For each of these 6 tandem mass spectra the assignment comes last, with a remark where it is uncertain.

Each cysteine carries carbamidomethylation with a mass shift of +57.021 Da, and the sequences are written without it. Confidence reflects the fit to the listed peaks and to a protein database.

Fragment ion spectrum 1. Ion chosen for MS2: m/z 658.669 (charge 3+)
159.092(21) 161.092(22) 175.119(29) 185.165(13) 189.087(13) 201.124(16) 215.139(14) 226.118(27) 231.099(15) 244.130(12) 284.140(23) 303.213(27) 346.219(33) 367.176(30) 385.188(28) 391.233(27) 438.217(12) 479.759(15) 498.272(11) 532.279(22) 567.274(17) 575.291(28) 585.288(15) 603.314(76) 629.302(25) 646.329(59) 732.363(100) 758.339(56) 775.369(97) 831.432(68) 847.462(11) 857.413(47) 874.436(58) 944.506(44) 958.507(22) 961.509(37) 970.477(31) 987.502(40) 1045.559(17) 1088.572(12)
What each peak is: [(175.119, "y1"), (346.219, "y2"), (575.291, "y4"), (646.329, "y5"), (775.369, "y6"), (874.436, "y7"), (1088.572, "y9"), (189.087, "b2"), (629.302, "y5-NH3"), (758.339, "y6-NH3"), (857.413, "y7-NH3"), (585.288, "b6-H2O"), (161.092, "a2"), (987.502, "precursor 2+"), (215.139, "int TL"), (231.099, "int TE"), (284.140, "int PW"), (367.176, "int PWT-H2O"), (385.188, "int PWT"), (498.272, "int PWTL"), (159.092, "imm. W")]
Possible sequences:
1. TSTEIAPWTLVEANDK(carb)R (strong, 90%)
Calculated monoisotopic mass: 1972.9854 Da | Matched intensity: 53%

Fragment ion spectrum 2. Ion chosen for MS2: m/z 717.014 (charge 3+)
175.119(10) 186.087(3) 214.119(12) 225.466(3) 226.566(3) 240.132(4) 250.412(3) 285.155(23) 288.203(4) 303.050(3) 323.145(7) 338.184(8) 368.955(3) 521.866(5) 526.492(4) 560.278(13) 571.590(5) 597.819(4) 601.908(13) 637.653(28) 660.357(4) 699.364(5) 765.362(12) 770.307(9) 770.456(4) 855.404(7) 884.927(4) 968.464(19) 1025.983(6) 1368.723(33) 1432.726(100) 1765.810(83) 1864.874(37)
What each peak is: nothing assigned
Possible sequences: unidentified

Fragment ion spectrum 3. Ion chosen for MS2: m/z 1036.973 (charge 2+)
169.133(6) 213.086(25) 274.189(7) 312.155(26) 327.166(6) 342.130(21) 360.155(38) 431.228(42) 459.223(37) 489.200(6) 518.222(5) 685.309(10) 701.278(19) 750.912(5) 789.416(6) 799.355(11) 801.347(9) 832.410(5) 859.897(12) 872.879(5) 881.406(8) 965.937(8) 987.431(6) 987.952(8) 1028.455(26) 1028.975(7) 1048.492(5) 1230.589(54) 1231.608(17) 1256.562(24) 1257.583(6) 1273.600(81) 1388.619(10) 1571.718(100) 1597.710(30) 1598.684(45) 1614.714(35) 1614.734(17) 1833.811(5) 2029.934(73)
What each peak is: [(274.189, "y2"), (832.410, "y6"), (1048.492, "y8"), (1273.600, "y10"), (1388.619, "y11"), (1614.734, "y13"), (881.406, "y14 2+"), (987.431, "y16 2+"), (312.155, "b3"), (459.223, "b4"), (685.309, "b6"), (1256.562, "y10-NH3"), (1597.710, "y13-NH3"), (799.355, "y13-NH3 2+"), (872.879, "y14-NH3 2+"), (169.133, "a2"), (431.228, "a4"), (1028.455, "precursor-NH3 2+"), (327.166, "int PQT"), (342.130, "int PED"), (360.155, "int PDF"), (489.200, "int DFPE"), (701.278, "int PDFPED")]
Possible sequences:
1. VPDFPEDPQTDEEK(carb)EVR (moderate, 80%)

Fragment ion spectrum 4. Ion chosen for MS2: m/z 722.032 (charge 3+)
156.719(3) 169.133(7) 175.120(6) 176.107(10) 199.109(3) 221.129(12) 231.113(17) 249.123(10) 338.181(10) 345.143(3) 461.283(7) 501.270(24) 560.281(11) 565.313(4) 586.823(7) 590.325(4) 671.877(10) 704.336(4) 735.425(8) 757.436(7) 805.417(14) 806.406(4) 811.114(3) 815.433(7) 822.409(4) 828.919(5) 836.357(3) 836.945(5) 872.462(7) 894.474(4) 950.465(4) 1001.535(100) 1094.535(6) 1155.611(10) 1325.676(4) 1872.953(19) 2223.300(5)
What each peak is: [(175.120, "y1"), (461.283, "y4"), (590.325, "y5"), (805.417, "y7"), (1001.535, "y9"), (501.270, "y9 2+"), (586.823, "y10 2+"), (671.877, "y12 2+"), (836.945, "y15 2+"), (249.123, "b2"), (1155.611, "y10-NH3"), (231.113, "b2-H2O"), (221.129, "a2"), (345.143, "int TEN")]
Possible sequences:
1. FTENCGIGIK(carb)PVSQEGTKR (strong, 90%)
Calculated monoisotopic mass: 2163.0743 Da | Matched intensity: 62%

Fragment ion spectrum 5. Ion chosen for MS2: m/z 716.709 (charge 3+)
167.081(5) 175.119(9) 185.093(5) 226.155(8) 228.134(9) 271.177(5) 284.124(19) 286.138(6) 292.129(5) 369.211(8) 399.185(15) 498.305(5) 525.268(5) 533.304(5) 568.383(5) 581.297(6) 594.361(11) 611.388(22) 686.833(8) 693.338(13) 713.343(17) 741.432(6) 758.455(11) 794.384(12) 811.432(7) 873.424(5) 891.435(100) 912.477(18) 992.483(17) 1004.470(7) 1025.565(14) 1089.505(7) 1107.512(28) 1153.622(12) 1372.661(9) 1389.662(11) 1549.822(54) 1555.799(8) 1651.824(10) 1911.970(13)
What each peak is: [(175.119, "y1"), (533.304, "y5"), (693.338, "y6"), (794.384, "y7"), (891.435, "y8"), (992.483, "y9"), (1107.512, "y10"), (271.177, "b2"), (498.305, "b4"), (611.388, "b5"), (758.455, "b6"), (873.424, "y8-H2O"), (1089.505, "y10-H2O"), (1372.661, "y13-H2O"), (686.833, "y13-H2O 2+"), (594.361, "b5-NH3"), (741.432, "b6-NH3"), (167.081, "int PS-H2O"), (185.093, "int PS"), (228.134, "int LN"), (399.185, "int PSVD")]
Possible sequences:
1. K(carb)VLNIFPSVDTPTCATSVR (strong, 85%)
2. (carb)-KVLNIFPSVDTPTCATSVR (very weak, 5%)
The fragments leave the site open.
Calculated monoisotopic mass: 2147.1045 Da | Matched intensity: 57%

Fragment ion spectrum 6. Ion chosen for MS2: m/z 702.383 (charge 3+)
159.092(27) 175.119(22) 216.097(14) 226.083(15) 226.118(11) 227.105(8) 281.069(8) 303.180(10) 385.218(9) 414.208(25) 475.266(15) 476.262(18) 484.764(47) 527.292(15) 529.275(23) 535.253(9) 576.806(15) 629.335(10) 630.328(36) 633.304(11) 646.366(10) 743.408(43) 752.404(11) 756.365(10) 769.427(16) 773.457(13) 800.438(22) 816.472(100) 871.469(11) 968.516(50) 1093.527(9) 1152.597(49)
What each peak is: [(175.119, "y1"), (303.180, "y2"), (529.275, "y4"), (630.328, "y5"), (743.408, "y6"), (871.469, "y7"), (968.516, "y8"), (484.764, "y8 2+"), (1152.597, "y10"), (576.806, "y10 2+"), (414.208, "b3"), (527.292, "b4"), (769.427, "b6"), (385.218, "b6 2+"), (226.083, "b2-NH3"), (752.404, "b6-NH3"), (226.118, "int PQ"), (227.105, "int PE")]
Possible sequences:
1. NQK(carb)LIEIAPSPQLTPEQR (strong, 90%)
Calculated monoisotopic mass: 2104.1277 Da | Matched intensity: 60%

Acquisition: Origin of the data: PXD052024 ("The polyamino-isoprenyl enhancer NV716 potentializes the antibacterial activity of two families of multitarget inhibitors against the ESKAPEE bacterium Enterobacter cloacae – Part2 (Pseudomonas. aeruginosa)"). The sample is from Pseudomonas aeruginosa BWHPSA046. Lysate (1 mg/mL) incubated with CyC32yne 200 µM or DMSO overnight; click reaction with desthiobiotin-PEG3-azide; acetone precipitation; streptavidin enrichment; in-gel trypsin digestion; nanoLC-MS/MS on Q Exactive Plus (HCD). Digestion: trypsin. Mass spectrometer: Q Exactive Plus. The peak lists were processed by MaxQuant, which moves fragments of known charge to their 1+ m/z.